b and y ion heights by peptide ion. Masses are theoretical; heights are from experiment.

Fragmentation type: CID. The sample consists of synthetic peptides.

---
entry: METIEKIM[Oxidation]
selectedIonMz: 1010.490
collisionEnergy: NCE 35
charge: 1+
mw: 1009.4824
productMz: [362.1380,407.2323,475.2221,536.2748,604.2647,649.3589,732.3597,750.4066,845.4437]
RelativeIntensity: [300,700,300,800,1000,300,1801,1200,10000]
annotation: ["b3","y3","b4","y4","b5","y5","b6","y6","b7"]

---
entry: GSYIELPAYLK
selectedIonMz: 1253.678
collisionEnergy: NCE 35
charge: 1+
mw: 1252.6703
productMz: [423.2602,494.2973,550.2507,591.3501,663.3348,704.4341,831.4247,833.4767,946.5608,994.4880,1107.5721,1109.6241]
RelativeIntensity: [500,100,400,10000,600,2800,500,1100,400,2900,1600,500]
annotation: ["y3","y4","b5","y5","b6","y6","b8","y7","y8","b9","b10","y9"]

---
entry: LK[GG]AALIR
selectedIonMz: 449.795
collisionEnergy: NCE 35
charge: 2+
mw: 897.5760
productMz: [175.1190,272.1843,288.2030,356.2292,362.7394,393.2532,401.2871,427.2664,472.3242,498.3035,543.3613,611.3875,724.4716,785.4992]
RelativeIntensity: [500,300,600,1801,200,3201,800,900,1899,300,10000,500,700,500]
annotation: ["y1","y5^2+","y2","b2","b6^2+","y6^2+","y3","b3","y4","b4","y5","b5","b6","y6"]